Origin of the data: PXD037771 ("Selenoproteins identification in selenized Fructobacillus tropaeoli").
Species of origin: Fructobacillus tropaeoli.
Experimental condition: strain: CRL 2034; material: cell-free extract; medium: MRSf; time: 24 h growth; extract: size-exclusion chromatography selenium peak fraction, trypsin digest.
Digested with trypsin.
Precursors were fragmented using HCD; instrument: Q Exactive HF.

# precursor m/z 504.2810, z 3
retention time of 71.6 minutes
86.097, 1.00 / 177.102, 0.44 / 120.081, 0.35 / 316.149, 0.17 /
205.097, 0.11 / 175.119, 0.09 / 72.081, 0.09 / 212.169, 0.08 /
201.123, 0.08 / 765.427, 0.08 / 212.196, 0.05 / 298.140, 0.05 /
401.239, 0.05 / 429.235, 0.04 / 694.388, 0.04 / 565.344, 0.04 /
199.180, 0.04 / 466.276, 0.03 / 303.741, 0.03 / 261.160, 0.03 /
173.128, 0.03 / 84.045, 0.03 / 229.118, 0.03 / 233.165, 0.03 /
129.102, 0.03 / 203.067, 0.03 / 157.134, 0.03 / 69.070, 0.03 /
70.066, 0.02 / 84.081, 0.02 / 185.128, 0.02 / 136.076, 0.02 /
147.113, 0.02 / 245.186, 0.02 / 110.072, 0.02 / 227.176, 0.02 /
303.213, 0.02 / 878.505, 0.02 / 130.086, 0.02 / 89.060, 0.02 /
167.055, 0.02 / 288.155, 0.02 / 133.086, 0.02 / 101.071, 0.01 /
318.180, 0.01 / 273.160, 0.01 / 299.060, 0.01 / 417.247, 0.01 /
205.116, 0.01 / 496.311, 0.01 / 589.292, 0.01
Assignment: GFLSDIIAEVYKR, probability 0.99
Molecular formula: C70H111N17O20 | Error: +1.3 ppm | Explained intensity: 85% | Bonds covered: 9 of 12 | Protein match: DNA-directed RNA polymerase subunit beta' (rpoC, A0A3F3H2A3) | Organism: Fructobacillus tropaeoli | Precursor neutral mass: 1509.821 Da | Order not shown by the fragments: G1-F2, S4-I6
Identified fragments: 175.12 (y1 +R), 303.21 (y2 +K), 466.28 (y3 +Y), 565.34 (y4 +V), 694.39 (y5 +E), 765.43 (y6 +A), 878.51 (y7 +I), 205.10 (b2 +GF), 318.18 (b3 +L), 177.10 (a2), 157.13 (int IA-28), 173.13 (int LS-28), 185.13 (int IA), 199.18 (int II-28), 201.12 (int LS), 203.07 (int SD), 227.18 (int II), 229.12 (int DI), 233.17 (int FL-28), 261.16 (int FL), 298.14 (int LSD-18), 316.15 (int LSD), 429.24 (int LSDI), 72.08 (immonium V), 84.05 (immonium E-18), 84.08 (immonium K-17), 86.10 (immonium L/I), 120.08 (immonium F), 136.08 (immonium Y)